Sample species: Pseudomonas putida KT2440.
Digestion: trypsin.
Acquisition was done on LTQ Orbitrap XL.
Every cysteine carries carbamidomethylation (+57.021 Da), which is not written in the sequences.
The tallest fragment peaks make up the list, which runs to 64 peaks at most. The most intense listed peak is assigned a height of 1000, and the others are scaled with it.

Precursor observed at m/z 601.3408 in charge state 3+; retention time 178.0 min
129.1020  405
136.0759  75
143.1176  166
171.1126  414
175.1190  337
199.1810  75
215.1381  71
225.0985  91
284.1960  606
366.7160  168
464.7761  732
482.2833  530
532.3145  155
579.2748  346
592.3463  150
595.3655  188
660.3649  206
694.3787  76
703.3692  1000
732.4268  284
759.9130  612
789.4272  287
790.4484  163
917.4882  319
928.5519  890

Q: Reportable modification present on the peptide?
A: No, none.

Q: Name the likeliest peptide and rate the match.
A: IGILGGTFDPVHIGHLR
Conf.: 99%

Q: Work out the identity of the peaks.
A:
703.3692: y13++
928.5519: y8
464.7761: y8++
759.9130: y14++
284.1960: b3
482.2833: y4
171.1126: b2
175.1190: y1
732.4268: y6
595.3655: y5
366.7160: y6++
143.1176: a2